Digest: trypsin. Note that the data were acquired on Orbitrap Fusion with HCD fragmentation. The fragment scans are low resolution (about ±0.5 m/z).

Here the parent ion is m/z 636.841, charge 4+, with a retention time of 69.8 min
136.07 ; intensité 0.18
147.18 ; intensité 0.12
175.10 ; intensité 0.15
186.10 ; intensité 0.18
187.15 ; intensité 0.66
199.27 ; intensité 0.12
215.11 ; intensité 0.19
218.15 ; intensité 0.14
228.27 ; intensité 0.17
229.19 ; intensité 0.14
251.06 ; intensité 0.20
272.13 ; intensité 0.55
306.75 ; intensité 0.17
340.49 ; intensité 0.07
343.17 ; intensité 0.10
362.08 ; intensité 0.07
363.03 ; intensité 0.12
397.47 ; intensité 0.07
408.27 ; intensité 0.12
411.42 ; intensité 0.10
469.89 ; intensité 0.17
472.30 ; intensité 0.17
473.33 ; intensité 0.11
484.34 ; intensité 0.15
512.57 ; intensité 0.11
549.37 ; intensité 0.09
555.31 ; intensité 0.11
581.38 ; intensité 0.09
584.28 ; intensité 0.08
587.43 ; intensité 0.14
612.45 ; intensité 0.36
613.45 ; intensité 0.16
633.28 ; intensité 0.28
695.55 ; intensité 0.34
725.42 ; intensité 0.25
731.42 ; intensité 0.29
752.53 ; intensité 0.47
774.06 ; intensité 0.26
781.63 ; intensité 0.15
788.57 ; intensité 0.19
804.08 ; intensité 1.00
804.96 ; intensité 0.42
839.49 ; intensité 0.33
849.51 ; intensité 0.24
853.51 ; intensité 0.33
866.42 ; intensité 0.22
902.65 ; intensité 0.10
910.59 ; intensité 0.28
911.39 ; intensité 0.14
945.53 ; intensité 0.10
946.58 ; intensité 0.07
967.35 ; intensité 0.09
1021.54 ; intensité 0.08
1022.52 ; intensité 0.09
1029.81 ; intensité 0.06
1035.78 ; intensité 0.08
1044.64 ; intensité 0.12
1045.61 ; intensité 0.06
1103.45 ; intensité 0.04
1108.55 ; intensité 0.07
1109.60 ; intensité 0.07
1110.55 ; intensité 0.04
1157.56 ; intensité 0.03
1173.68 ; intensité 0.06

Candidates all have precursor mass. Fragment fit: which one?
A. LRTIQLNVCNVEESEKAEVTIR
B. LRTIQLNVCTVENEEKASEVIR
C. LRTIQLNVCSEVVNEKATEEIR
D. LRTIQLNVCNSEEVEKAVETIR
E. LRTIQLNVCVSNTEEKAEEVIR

Choice D (LRTIQLNVCNSEEVEKAVETIR).

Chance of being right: 99%
Peaks accounted for:
y1: 175.10
b3 2+: 186.10
b5 2+: 306.75
a3: 343.17
b8 2+: 469.89
b4: 484.34
y10 2+: 587.43
b5: 612.45
b5 M+1: 613.45
y12 2+: 695.55
b6: 725.42
y13 2+: 752.53
y14 2+: 804.08
b7: 839.49
y15 2+: 853.51
y16 2+ or a8: 910.59
y8: 945.53
y8 M+1: 946.58
y17 2+: 967.35
y9: 1044.64
y9 M+1: 1045.61
y10: 1173.68